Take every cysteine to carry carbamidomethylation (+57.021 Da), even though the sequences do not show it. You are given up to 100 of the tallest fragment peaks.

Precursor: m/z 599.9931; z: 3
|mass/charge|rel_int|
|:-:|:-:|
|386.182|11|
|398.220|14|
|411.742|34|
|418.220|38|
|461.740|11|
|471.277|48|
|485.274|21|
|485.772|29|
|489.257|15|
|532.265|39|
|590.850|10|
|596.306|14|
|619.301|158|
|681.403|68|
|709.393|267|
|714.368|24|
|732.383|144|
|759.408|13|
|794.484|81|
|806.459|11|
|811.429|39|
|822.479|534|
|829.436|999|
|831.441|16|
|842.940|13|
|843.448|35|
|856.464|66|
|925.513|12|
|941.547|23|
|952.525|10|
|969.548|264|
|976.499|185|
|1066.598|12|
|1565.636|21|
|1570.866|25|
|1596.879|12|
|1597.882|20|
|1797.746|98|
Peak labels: 418.220: y(4)+ | 532.265: y(5)+ +N | 619.301: y(6)+ +S | 732.383: y(7)+ +L | 829.436: y(8)+ +P | 976.499: y(9)+ +F | 1570.866: y(14)+ | 842.940: y(15)++ +N | 596.306: b(5)+ | 709.393: b(6)+ +I | 822.479: b(7)+ +I | 411.742: b(7)++ | 969.548: b(8)+ +F | 485.274: b(8)++ | 1066.598: b(9)+ +P | 714.368: y(7)-H2O+ | 811.429: y(8)-H2O+ | 952.525: b(8)-NH3+ | 681.403: a(6)+ | 794.484: a(7)+ | 941.547: a(8)+
Possible identities:
1) LNDRPIIFPLSNPSSK: confident
Mass error: -11.7 ppm | Backbone bonds with an ion: 10 of 15 | Protein: Malic enzyme (PDIGIT_LOCUS8353, A0A9W4UGG4) | Position in protein: 432-447 | Observed mass: 1796.957 Da | Order not fixed by the main ion series: D3-P5, P13-K16

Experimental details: Sample: Periconia digitata. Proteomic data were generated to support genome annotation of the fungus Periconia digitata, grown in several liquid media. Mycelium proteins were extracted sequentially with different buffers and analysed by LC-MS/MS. Sample conditions: strain: Y3 (CNCM I-4278); material: mycelium. Cleavage enzyme: trypsin. MS used: timsTOF Pro.